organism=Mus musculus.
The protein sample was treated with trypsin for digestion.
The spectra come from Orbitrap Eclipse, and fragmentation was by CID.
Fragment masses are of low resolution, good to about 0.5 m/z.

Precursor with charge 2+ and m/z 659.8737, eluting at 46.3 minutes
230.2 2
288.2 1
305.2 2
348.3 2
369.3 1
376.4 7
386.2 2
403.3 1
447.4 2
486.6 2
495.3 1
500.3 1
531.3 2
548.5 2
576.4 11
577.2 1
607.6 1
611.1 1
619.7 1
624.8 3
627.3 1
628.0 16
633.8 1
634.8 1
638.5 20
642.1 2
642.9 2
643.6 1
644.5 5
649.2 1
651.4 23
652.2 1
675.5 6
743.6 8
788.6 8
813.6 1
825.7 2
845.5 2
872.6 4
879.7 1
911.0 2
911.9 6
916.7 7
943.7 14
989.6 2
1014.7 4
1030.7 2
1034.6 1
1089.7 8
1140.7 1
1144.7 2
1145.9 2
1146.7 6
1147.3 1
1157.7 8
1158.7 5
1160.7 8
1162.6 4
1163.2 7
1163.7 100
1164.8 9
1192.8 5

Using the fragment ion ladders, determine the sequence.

The 2+ precursor at m/z 659.8737 corresponds to a neutral mass of 1317.733 Da.

y series from the C-terminal end, starting value H2O + H+ (19.018):
y 531.3: +512.3 = an unassigned stretch
y 644.5: +113.2 = L/I
y 743.6: +99.1 = V
y 872.6: +129.0 = E
y 943.7: +71.1 = A
Going from the last y ion to the whole peptide (MH+): 375.0 = A with the terminal +304.21

b series, reading in from the N-terminus, initial value a proton (1.007):
b1 376.4: +375.4 = A with the terminal +304.21
b2 447.4: +71.0 = A
b3 576.4: +129.0 = E
b4 675.5: +99.1 = V
b5 788.6: +113.1 = L/I
b6 916.7: +128.1 = Q
b7 1030.7: +114.0 = N
b8 1144.7: +114.0 = N
Taking water and the last b ion from MH+ leaves 156.0 = R

The peptide that matches is (tmtpro)-AAEVLQNNR, with a calculated mass of 1317.733 Da. The mass differences alone cannot distinguish L from I.

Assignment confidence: confident
Fragment matches:
943.7: y8
576.4: b3
788.6: b5
743.6: y6
916.7: b6
376.4: b1
675.5: b4
644.5: y5
872.6: y7
531.3: y4
447.4: b2
548.5: a3
1144.7: b8
1030.7: b7
1145.9: b8+i
577.2: b3+i